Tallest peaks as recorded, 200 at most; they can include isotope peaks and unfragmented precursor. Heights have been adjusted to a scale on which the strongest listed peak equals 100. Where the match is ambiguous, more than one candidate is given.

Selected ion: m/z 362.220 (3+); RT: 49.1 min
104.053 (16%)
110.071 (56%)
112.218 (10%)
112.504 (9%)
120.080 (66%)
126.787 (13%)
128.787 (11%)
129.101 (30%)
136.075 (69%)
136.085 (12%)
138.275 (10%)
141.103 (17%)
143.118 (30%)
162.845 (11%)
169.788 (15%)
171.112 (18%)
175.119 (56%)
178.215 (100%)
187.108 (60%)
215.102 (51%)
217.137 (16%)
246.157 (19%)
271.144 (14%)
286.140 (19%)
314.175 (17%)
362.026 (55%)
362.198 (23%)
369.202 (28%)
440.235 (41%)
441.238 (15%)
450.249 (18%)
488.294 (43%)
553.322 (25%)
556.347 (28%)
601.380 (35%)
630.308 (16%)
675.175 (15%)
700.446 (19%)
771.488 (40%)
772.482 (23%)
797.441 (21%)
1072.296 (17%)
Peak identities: 175.119 is y1 +R; 246.157 is y2 +A; 488.294 is y3 +K(gg); 601.380 is y4 +L; 700.446 is y5 +V; 771.488 is y6 +A; 215.102 is b2 +VD; 314.175 is b3 +V; 187.108 is a2; 286.140 is internal DVA
Shortlist:
1. VDVAVLK(gg)AR (99%)
PTMs: a diglycine remnant of ubiquitin on K7 | Elemental formula: C47H85N15O14 | Intensity explained: 30% | Bonds covered: 7 of 8 | Protein: Eukaryotic translation initiation factor 4 gamma 1 (EIF4G1, Q04637) | Position in protein: 1499-1507 | Species: Homo sapiens

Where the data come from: The material is from Homo sapiens. Proteins were cut into peptides with trypsin. The peptide ions were fragmented by HCD; the mass spectrometer was Orbitrap Fusion Lumos.